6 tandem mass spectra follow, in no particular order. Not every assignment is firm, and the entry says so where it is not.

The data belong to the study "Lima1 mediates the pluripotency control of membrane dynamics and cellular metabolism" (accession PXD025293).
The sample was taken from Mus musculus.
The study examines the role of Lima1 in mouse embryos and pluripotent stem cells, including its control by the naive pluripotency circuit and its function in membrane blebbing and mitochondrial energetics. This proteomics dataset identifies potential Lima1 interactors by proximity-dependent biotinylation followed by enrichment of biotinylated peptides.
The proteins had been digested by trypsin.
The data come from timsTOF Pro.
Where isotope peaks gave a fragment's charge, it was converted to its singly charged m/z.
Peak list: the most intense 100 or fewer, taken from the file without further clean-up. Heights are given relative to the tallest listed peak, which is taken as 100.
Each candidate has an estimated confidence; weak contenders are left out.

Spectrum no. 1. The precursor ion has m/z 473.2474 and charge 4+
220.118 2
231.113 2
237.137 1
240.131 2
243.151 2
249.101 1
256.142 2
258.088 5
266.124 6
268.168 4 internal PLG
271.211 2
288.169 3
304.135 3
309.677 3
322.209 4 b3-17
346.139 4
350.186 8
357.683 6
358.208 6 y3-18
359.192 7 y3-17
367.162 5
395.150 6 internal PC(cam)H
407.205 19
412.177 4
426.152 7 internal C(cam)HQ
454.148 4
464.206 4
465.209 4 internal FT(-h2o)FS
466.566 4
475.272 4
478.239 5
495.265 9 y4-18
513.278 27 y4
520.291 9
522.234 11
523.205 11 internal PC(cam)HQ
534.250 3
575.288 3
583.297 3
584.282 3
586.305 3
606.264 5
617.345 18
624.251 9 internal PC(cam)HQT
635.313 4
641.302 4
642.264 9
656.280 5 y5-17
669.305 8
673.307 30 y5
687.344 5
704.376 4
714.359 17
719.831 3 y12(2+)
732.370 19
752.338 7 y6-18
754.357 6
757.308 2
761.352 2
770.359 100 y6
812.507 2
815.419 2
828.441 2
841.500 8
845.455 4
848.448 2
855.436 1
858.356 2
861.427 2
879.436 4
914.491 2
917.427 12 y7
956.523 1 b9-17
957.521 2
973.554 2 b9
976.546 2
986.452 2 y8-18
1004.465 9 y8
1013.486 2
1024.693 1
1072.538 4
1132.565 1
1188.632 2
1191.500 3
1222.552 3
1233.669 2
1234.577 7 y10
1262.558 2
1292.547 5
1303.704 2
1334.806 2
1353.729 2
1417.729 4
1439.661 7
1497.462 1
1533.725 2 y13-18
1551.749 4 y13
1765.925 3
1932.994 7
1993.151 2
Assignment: KLPLGFT(-h2o)FSFPC(cam)HQTK
Confidence in the match: likely, 80%
Other contenders: KLPLGFTFS(-h2o)FPC(cam)HQTK, unlikely, 5%; another sequence or form, unlikely, 15%
Too few site-determining ions to place the modification firmly.

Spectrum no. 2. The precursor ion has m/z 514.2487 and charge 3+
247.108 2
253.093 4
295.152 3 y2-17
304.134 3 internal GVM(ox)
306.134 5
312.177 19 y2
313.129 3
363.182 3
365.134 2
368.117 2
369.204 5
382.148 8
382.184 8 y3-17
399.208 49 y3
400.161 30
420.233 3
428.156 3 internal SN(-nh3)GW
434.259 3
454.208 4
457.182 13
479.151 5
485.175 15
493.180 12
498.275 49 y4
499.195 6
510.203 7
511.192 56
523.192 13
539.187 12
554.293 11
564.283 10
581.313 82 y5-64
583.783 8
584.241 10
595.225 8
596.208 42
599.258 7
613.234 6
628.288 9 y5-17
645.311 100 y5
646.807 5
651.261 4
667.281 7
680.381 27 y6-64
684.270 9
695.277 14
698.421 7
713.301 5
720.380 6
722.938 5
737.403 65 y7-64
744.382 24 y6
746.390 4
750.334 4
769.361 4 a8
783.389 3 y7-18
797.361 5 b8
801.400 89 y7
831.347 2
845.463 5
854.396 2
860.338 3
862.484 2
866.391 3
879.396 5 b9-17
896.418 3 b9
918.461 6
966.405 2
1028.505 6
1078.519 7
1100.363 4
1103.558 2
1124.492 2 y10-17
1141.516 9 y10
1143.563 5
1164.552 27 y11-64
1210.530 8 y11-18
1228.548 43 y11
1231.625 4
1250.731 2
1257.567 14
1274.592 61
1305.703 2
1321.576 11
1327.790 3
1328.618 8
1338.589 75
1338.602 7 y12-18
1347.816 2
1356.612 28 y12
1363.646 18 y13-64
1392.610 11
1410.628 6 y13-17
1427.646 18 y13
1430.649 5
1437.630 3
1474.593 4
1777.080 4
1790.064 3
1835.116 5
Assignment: LAQSN(-nh3)GWGVM(ox)VSHR
Confidence in the match: likely, 70%
Other contenders: another sequence or form, unlikely, 30%

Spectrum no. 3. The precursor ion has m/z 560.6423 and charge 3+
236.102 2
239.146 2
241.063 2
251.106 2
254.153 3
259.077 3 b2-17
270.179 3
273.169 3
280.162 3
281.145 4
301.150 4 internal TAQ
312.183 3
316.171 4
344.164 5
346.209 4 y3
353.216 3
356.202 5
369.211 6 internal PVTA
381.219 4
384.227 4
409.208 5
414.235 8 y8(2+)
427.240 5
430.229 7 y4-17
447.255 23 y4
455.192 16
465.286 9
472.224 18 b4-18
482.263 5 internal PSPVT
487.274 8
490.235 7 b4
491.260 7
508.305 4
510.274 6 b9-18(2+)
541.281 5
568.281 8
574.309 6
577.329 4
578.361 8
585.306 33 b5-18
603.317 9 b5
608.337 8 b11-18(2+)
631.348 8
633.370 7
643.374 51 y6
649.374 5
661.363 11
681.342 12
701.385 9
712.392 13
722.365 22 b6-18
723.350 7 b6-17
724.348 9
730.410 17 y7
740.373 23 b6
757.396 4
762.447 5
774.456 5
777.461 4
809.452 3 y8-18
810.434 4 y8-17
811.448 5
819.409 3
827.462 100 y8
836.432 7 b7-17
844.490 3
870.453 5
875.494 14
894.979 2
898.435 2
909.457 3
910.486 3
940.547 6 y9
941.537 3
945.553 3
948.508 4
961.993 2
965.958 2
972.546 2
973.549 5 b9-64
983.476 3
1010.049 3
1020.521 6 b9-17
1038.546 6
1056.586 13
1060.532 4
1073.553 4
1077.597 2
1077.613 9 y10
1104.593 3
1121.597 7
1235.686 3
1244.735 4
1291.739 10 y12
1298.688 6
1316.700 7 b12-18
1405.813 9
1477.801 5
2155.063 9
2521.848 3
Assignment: QM(ox)ITIHLPSPVTAQK
Confidence in the match: confident, 99%

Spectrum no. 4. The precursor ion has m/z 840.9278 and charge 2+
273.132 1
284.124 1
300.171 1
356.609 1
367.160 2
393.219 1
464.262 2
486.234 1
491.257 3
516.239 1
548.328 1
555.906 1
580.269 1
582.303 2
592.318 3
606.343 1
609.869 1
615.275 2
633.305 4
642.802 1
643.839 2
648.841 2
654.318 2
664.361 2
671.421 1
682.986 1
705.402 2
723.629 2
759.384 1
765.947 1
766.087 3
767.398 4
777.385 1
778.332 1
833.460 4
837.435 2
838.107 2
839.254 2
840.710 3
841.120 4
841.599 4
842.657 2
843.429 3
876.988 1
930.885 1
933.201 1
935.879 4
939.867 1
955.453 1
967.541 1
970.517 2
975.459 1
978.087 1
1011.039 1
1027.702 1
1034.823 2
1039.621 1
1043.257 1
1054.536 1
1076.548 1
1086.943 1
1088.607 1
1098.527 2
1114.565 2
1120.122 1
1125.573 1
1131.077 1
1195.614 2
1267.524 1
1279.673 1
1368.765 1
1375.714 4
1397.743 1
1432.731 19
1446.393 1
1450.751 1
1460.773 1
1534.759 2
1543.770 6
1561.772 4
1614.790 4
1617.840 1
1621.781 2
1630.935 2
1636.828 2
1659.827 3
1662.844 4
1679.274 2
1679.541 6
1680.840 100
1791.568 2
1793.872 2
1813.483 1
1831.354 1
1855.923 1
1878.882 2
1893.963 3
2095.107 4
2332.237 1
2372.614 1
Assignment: no confident match

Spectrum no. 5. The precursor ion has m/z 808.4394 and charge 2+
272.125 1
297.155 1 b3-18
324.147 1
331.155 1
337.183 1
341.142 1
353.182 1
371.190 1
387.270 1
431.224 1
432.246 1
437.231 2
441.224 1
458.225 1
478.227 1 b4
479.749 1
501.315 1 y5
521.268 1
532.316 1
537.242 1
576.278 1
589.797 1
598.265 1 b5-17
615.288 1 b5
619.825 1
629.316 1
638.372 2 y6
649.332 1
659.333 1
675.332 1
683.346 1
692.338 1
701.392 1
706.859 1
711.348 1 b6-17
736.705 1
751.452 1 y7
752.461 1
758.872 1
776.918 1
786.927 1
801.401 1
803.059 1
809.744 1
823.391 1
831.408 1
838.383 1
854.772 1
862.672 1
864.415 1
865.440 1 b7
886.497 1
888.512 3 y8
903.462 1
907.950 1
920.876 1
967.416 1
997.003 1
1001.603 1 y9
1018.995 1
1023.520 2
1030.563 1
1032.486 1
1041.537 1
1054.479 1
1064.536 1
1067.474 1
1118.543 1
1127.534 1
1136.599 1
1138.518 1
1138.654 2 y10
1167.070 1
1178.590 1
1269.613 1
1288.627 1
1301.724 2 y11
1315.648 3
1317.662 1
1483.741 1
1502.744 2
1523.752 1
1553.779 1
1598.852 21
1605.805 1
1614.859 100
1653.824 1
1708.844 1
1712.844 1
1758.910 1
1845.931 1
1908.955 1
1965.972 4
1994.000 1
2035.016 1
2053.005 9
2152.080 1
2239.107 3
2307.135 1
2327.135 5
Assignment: QSVYHLHIHVLGGR
Confidence in the match: possible, 45%
Other contenders: QSVYHIHLHVLGGR, possible, 45%
The sequence fits with Ile and with Leu.

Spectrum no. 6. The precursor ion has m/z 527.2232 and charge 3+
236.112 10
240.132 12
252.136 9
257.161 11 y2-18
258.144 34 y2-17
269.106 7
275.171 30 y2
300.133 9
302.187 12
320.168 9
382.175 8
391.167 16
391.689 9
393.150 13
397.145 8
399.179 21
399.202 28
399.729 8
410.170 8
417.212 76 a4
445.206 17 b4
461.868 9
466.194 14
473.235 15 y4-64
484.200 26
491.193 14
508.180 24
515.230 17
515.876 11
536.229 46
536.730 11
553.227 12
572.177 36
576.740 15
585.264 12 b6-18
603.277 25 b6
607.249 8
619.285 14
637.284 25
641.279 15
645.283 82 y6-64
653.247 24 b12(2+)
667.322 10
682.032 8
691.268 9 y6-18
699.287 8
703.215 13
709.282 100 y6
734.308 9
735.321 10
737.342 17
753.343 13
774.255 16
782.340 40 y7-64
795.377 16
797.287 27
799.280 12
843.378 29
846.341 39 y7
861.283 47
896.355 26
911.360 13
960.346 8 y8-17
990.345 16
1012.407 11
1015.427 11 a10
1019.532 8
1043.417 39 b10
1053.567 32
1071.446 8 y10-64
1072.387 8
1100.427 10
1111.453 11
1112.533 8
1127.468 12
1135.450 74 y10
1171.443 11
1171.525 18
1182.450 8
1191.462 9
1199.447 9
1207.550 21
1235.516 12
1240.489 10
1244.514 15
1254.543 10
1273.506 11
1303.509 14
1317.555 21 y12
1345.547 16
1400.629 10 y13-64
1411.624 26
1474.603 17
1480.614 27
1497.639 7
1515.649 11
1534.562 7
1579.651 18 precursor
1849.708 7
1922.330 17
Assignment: DFT(-h2o)VSAMHGDM(ox)DQK
Confidence in the match: possible, 55%
Other contenders: D(-h2o)FTVSAMHGDM(ox)DQK, unlikely, 25%; another sequence or form, unlikely, 20%
Too few site-determining ions to place the modification firmly.